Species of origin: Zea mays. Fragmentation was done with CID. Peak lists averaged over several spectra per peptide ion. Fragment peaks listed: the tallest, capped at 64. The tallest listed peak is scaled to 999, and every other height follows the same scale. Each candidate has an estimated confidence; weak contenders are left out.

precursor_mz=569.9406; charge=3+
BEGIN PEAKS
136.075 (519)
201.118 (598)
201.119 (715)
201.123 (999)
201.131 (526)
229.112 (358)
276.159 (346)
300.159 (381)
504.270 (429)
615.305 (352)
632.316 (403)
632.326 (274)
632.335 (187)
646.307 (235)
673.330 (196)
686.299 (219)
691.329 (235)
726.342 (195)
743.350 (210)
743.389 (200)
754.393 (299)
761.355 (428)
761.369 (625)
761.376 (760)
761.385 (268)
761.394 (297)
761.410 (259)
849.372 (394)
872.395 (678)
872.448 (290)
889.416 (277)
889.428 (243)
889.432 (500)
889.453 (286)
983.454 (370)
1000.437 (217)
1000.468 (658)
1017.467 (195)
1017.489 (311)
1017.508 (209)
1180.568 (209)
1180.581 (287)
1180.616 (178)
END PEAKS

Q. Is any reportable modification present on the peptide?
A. No, none to report.

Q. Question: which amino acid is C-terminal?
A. Lysine, i.e. K.

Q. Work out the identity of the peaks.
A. 276.159 is y2, 504.270 is y4, 632.326 is y5, 761.369 is y6, 889.428 is y7, 1017.489 is y8, 1180.568 is y9, 691.329 is b6, 615.305 is y5-NH3, 743.350 is y6-H2O, 872.395 is y7-NH3, 1000.468 is y8-NH3, 673.330 is b6-H2O, 201.123 is a2, 300.159 is internal IGE, 136.075 is immonium Y

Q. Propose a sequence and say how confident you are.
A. DIGEIYQQEQDLEK
Reliability: confident, 99%

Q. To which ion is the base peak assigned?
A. mz=201.123; ion=a2; description=the first 2 residues (DI), charge 1+, minus CO

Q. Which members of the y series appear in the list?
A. y2, y4, y5, y6, y7, y8 and y9.

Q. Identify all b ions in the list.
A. b6.